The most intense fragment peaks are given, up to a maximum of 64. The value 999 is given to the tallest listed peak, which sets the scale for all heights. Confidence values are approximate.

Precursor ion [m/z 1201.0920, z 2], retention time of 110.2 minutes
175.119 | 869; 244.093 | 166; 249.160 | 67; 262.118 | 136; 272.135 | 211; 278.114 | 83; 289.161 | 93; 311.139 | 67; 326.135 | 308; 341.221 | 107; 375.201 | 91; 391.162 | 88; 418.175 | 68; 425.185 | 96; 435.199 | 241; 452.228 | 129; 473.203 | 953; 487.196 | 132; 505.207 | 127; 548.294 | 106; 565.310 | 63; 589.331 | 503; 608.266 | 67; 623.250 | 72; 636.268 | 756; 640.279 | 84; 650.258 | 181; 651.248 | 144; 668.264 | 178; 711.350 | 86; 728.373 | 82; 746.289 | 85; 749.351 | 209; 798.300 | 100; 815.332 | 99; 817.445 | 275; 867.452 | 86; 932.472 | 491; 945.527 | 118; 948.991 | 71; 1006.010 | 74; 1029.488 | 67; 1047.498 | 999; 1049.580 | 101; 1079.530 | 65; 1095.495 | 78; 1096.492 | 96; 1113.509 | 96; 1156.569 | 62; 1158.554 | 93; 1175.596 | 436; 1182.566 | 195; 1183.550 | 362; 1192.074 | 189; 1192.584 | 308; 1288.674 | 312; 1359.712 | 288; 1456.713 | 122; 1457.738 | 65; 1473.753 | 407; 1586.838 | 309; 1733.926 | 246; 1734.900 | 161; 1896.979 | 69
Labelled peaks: y1+ +R (175.119), y3+ +AE (375.201), y5+ +TL (589.331), y7+ +LD (817.445), y8+ +D (932.472), y9+ +N[Deamidated] (1047.498), y10+ +K (1175.596), y11+ +L (1288.674), y12+ +A (1359.712), y13+ +N (1473.753), y14+ +L (1586.838), y15+ +F (1733.926), y15++ (867.452), y16+ +Y (1896.979), y16++ (948.991), y17++ +N (1006.010), y18++ +F (1079.530), b2+ +EN (244.093), b3+ +F (391.162), b4+ +N (505.207), b5+ +Y (668.264), b6+ +F (815.332), b9+ +LNA (1113.509), y9-H2O+ (1029.488), y10-NH3+ (1158.554), y13-NH3+ (1456.713), y13-H2O++ (728.373), b4-H2O+ (487.196), b5-H2O+ (650.258), b5-NH3+ (651.248), b6-NH3+ (798.300), b9-H2O+ (1095.495), b9-NH3+ (1096.492), p-H2O++ (1192.074), p-NH3++ (1192.584), internal NF (262.118), internal NY (278.114), internal YF (311.139), internal FNY (425.185)
Top hit: ENFNYFLNALKN[Deamidated]DLDTLAER
Confidence: confident
PTMs: deamidation on N12 | Molecular formula: C107H161N27O36 | Monoisotopic mass: 2400.1598 Da | Precursor mass error: +4.0 ppm | Bonds covered: 15 of 19 | Measured neutral mass: 2400.169 Da

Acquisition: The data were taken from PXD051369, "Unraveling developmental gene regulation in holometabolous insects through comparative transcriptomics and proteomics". The origin of the sample is Bombyx mori. Sample conditions: material: whole animal; time: egg, freshly laid (white); stage: egg. The digest was prepared with trypsin. Acquisition details: instrument Orbitrap Exploris 480, fragmentation HCD.